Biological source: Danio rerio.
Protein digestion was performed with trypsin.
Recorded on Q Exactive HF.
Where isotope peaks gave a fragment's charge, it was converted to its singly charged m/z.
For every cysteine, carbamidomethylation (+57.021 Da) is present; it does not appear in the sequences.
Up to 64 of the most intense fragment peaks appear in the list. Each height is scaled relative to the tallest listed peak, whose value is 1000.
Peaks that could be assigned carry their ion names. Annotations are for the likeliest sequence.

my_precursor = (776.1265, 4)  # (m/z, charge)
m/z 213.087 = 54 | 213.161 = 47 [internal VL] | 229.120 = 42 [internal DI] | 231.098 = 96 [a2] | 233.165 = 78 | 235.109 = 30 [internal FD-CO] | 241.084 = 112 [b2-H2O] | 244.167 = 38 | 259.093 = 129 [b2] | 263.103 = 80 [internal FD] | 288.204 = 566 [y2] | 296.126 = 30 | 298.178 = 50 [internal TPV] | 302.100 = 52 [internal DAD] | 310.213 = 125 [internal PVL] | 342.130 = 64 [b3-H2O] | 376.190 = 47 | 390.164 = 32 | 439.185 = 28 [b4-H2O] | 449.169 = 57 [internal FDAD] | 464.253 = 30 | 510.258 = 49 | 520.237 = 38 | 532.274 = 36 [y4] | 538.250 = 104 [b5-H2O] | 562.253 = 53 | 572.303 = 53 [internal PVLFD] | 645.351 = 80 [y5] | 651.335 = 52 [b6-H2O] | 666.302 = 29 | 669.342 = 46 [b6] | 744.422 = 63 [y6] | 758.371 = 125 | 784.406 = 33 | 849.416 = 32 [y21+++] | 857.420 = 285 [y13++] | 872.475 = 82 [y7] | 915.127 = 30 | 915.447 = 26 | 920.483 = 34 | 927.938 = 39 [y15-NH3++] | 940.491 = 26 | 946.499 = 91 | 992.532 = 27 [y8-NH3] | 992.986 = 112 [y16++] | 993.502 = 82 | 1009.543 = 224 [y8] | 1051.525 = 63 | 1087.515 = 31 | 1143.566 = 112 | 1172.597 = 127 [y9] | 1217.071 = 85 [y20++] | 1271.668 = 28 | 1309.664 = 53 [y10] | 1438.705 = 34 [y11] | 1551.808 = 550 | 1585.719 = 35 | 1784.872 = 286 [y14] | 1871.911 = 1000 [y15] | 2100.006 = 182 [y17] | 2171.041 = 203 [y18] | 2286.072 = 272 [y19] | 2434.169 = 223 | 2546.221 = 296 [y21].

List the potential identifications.
1. EETPVLFDADISAFQEHYHQVLEDLR | confident, 99%